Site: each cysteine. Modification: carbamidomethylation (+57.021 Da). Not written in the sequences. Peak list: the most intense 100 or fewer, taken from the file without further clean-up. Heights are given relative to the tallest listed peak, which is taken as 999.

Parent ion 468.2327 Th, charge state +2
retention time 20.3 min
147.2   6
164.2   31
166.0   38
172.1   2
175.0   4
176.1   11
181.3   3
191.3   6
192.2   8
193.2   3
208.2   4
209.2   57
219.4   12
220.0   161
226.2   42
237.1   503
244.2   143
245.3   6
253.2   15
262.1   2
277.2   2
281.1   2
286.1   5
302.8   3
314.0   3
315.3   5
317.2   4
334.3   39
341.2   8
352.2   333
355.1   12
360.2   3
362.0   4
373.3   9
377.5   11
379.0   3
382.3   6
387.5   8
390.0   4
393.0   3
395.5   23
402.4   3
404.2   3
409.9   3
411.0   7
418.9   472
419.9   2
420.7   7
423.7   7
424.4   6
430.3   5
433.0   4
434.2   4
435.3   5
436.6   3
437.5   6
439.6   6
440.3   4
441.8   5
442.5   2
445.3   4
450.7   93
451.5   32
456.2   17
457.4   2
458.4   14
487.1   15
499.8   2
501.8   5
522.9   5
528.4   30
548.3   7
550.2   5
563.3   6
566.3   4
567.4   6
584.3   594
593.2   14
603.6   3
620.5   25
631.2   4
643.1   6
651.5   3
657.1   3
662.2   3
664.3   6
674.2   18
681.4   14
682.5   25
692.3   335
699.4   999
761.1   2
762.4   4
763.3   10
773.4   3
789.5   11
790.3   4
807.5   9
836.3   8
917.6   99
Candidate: VHDPNEPK [very high]
Modified residues: none | Molecular formula: C40H62N12O14 | Explained intensity: 81% | Bond coverage: 4 of 7 | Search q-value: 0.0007 | Protein: Uncharacterized protein (NPIL_72651, A0A8X6IZR8) | Protein positions: 51-58 | Taxon: Nephila pilipes | Residues the ladder does not order: P4-E6, P7-K8
Annotation: 699.4 -> y6; 584.3 -> y5; 237.1 -> b2; 418.9 -> y7++; 692.3 -> b6; 352.2 -> b3; 220.0 -> b2-NH3; 244.2 -> y2; 209.2 -> a2; 226.2 -> y2-H2O; 334.3 -> b3-H2O; 682.5 -> y6-NH3

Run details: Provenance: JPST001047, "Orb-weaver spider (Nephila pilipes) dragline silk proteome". The biological source of the sample is Nephila pilipes. The sample: material: dragline silk. Enzymatic digestion was performed using trypsin. Measurements were performed with LTQ Orbitrap as the instrument. Fragment tolerance: 0.5 m/z.